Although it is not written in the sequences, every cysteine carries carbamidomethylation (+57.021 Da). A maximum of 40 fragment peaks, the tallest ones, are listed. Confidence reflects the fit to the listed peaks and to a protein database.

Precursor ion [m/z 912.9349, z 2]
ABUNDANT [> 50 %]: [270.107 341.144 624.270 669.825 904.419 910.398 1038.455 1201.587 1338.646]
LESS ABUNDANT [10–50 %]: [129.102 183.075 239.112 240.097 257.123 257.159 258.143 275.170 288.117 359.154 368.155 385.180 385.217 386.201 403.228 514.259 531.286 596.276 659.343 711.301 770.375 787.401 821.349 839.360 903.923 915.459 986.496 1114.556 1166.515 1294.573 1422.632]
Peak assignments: 341.144 (b4-H2O) | 1201.587 (y10) | 904.419 (parent-NH3²⁺) | 624.270 (b6) | 270.107 (b3-H2O) | 910.398 (b9) | 1038.455 (b10) | 1338.646 (y11) | 669.825 (y11²⁺) | 359.154 (b4) | 711.301 (b7) | 258.143 (y2-NH3) | 986.496 (y8) | 839.360 (b8) | 385.217 (y3-H2O) | 659.343 (y5) | 386.201 (y3-NH3) | 1166.515 (b11) | 257.123 (int QQ) | 1294.573 (b12) | 275.170 (y2) | 1422.632 (b13) | 288.117 (b3) | 903.923 (parent-H2O²⁺) | 514.259 (y4-NH3) | 531.286 (y4) | 821.349 (b8-H2O) | 1114.556 (y9) | 257.159 (y2-H2O) | 183.075 (b2-H2O) | 787.401 (y6) | 403.228 (y3) | 915.459 (y7) | 129.102 (y1-H2O) | 385.180 (int QQQ) | 596.276 (a6) | 770.375 (y6-NH3)
Putative IDs:
1. [+42.0106]-SASAQHSQAQQQQQQK [0.99]
PTMs: acetylation on the N-terminus
Elemental formula: C72H117N27O29
Theoretical neutral mass: 1823.8511 Da
Intensity explained: 95%
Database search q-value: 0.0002
From protein: Reticulon-like protein 1 (RTN1, Q04947)
Species: Saccharomyces cerevisiae
Measured neutral mass: 1823.855 Da
Order not shown by the fragments: S1-S3, Q15-K16

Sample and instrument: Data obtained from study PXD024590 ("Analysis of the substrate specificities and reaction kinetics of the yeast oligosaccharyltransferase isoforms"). The material is from Saccharomyces cerevisiae. Immunopurified OST complexes (Ost4-1D4 tag) digested by FASP with trypsin; for site occupancy, peptides deglycosylated with EndoH; C18 ZipTip desalting; nanoLC C18 on Q Exactive, HCD data-dependent MS/MS (400–2000 m/z for occupancy, 800–2000 m/z for glycoprofiling). Experimental condition: strain: BY4742 derivative; material: purified oligosaccharyltransferase complex; genotype: OST3 complex only (ost6 deletion, OST3 overexpression, OST4-1D4 tag); extract: tryptic peptides, EndoH deglycosylated. Proteins were subjected to digestion with trypsin. Fragment spectra were generated by HCD and measured on Q Exactive.